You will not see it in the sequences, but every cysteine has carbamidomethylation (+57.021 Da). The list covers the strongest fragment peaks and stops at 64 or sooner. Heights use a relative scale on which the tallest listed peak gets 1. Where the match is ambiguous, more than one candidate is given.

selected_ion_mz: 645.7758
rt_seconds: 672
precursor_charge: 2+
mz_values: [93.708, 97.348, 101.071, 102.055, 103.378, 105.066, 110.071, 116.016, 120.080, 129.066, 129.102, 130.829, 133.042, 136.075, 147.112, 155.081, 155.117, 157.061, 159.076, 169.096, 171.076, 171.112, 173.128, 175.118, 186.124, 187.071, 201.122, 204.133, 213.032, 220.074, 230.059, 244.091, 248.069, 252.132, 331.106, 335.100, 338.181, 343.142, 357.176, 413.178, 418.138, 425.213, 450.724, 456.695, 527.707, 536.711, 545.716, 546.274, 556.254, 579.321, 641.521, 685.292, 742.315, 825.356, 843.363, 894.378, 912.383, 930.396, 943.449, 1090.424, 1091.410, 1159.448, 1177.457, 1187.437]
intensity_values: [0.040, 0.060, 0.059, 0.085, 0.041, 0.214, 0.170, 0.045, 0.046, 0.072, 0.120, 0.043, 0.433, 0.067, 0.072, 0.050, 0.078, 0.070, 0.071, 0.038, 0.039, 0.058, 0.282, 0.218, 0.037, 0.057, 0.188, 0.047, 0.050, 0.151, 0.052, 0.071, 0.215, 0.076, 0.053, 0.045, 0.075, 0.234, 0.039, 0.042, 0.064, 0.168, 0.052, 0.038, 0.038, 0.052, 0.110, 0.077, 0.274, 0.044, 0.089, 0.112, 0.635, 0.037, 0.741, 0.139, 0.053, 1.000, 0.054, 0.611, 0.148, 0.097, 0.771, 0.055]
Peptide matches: {"ISCSTGEMSYR": 0.99}
Modifications: only the fixed ones
Formula: C51H83N15O20S2
Precursor mass error: -0.8 ppm
Intensity explained: 74%
Backbone bonds with an ion: 10 of 10
Neutral mass: 1289.537 Da
Labelled peaks: 102.055 -> Imm-E | 133.042 -> Imm-C(cam) | 136.075 -> Imm-Y | 159.076 -> int(TG) | 173.128 -> a2 | 175.118 -> y1 | 187.071 -> int(GE) | 201.122 -> b2 | 220.074 -> int(SC-CO) | 230.059 -> int(SC-H2O) | 248.069 -> int(SC) | 335.100 -> int(SCS) | 338.181 -> y2 | 343.142 -> b3-H2O | 413.178 -> y7-H2O²⁺ | 425.213 -> y3 | 456.695 -> y8-H2O²⁺ | 536.711 -> y9-H2O²⁺ | 545.716 -> y9²⁺ | 556.254 -> y4 | 685.292 -> y5 | 742.315 -> y6 | 825.356 -> y7-H2O | 843.363 -> y7 | 912.383 -> y8-H2O | 930.396 -> y8 | 1090.424 -> y9 | 1159.448 -> y10-H2O | 1177.457 -> y10

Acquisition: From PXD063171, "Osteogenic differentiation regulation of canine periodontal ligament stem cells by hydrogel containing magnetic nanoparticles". organism=Canis lupus lupus. Sample details: material: periodontal ligament stem cells. The digest was prepared with trypsin. Instrument | Q Exactive.